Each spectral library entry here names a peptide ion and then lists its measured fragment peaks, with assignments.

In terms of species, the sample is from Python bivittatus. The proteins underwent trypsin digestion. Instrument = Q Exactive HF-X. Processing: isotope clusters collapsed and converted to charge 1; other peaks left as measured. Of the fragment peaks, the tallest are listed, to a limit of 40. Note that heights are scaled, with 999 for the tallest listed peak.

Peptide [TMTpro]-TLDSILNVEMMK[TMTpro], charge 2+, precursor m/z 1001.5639
230.170	225	?
305.214	111	cleaved tag
362.236	24	?
378.267	26	a(1)
388.288	52	?
406.262	171	b(1)
451.320	300	y(1)
519.346	84	b(2)
582.361	186	y(2)
634.373	376	b(3)
703.394	43	b(4)-H2O
713.401	223	y(3)
721.405	266	b(4)
806.494	117	a(5)
816.478	74	b(5)-H2O
824.432	29	y(4)-H2O
834.489	311	b(5)
842.444	263	y(4)
941.512	121	y(5)
947.573	286	b(6)
992.559	49	prec-H2O^2
1033.621	33	a(7)
1055.555	195	y(6)
1061.615	260	b(7)
1160.685	234	b(8)
1168.639	191	y(7)
1213.636	40	?
1281.724	34	y(8)
1289.728	217	b(9)
1368.756	145	y(9)
1420.769	97	b(10)
1483.780	41	y(10)
1551.807	57	b(11)
1596.866	48	y(11)
1697.913	45	?
1772.960	50	?
1828.984	156	?
1846.000	869	?
1985.099	102	?
2002.120	999	prec
Certainty: near certain, 99%

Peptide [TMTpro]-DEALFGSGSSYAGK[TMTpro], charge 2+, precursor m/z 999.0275
230.170	135	?
233.180	56	?
288.203	78	?
305.214	72	cleaved tag
420.241	178	b(1)
451.320	120	y(1)
508.341	226	y(2)
549.284	135	b(2)
579.379	158	y(3)
592.326	44	a(3)
620.321	257	b(3)
705.410	60	a(4)
733.405	301	b(4)
742.442	77	y(4)
776.359	79	?
829.474	75	y(5)
852.479	49	a(5)
880.474	162	b(5)
916.506	40	y(6)
937.496	73	b(6)
973.528	85	y(7)
1024.527	64	b(7)
1060.559	74	y(8)
1117.581	206	y(9)
1168.581	42	b(9)
1237.602	39	b(10)-H2O
1255.611	43	b(10)
1264.649	163	y(10)
1377.733	65	y(11)
1418.676	63	b(11)
1435.822	59	?
1448.771	42	y(12)
1489.714	71	b(12)
1577.810	51	y(13)
1817.897	50	?
1835.909	279	?
1840.927	522	?
1979.037	91	?
1997.046	999	prec
2136.272	68	?
Certainty: near certain, 99%

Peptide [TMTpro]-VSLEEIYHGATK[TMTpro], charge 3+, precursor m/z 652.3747
110.072	928	imm. H
120.081	111	?
136.076	380	imm. Y
175.119	77	?
195.088	91	internal HG
230.170	140	?
233.180	73	?
259.092	54	internal EE
273.134	55	internal YH-CO
301.130	105	internal YH
305.214	171	cleaved tag
323.225	183	?
376.288	69	a(1)
388.288	59	?
404.283	219	b(1)
451.320	337	y(1)
491.315	99	b(2)
552.368	239	y(2)
604.399	165	b(3)
623.405	196	y(3)
680.426	795	y(4)
733.442	374	b(4)
799.475	64	y(5)-H2O
817.485	563	y(5)
834.488	76	a(5)
862.484	999	b(5)
948.578	42	?
975.569	210	b(6)
976.571	294	?
980.550	133	y(6)
1110.634	45	a(7)
1138.631	276	b(7)
1276.691	46	?
1333.714	88	y(9)-H2O
1634.827	82	?
1644.867	76	?
1780.975	51	?
1794.969	120	?
1799.989	268	?
1955.762	78	?
Certainty: near certain, 99%

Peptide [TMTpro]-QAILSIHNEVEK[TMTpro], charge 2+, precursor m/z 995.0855
230.170	80	?
233.180	34	?
305.214	58	cleaved tag
388.288	25	?
405.278	24	a(1)
433.273	153	b(1)
451.320	156	y(1)
504.310	162	b(2)
580.363	117	y(2)
589.399	39	a(3)
617.394	211	b(3)
679.431	81	y(3)
730.478	165	b(4)
799.499	64	b(5)-H2O
808.474	55	y(4)
817.510	148	b(5)
902.599	20	a(6)
912.584	116	b(6)-H2O
922.517	125	y(5)
930.594	72	b(6)
986.080	36	prec-H2O^2
1059.575	232	y(6)
1067.653	76	b(7)
1172.660	48	y(7)
1181.696	56	b(8)
1259.692	113	y(8)
1310.739	90	b(9)
1372.776	93	y(9)
1409.807	60	b(10)
1485.858	37	y(10)
1538.850	80	b(11)
1556.892	65	y(11)
1684.956	28	?
1760.000	39	?
1811.004	34	?
1815.018	77	?
1828.025	204	?
1833.040	355	?
1972.139	87	?
1989.161	999	prec
Certainty: near certain, 99%

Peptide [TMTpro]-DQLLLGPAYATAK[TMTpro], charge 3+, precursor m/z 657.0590
110.072	36	?
136.076	234	imm. Y
141.102	122	internal PA-CO
155.081	184	internal GP
169.097	203	internal PA
198.124	46	?
207.113	44	internal AY-CO
226.119	204	internal GPA
230.170	62	?
235.108	34	internal AY
268.164	31	internal LGP
304.166	33	?
305.214	59	cleaved tag
332.160	91	internal PAY
361.187	80	?
388.288	34	?
403.198	40	internal PAYA
420.241	123	b(1)
451.320	517	y(1)
522.357	408	y(2)
548.300	316	b(2)
605.395	48	y(3)-H2O
623.405	534	y(3)
633.389	129	a(3)
661.384	844	b(3)
676.431	147	y(4)-H2O
694.442	367	y(4)
746.474	95	a(4)
774.468	999	b(4)
839.495	49	y(5)-H2O
857.505	141	y(5)
859.560	39	a(5)
887.553	566	b(5)
928.544	39	y(6)
944.574	759	b(6)
1007.584	35	y(7)-H2O
1025.595	65	y(7)
1041.625	37	b(7)
1094.651	34	b(8)-H2O
1112.664	102	b(8)
Certainty: near certain, 99%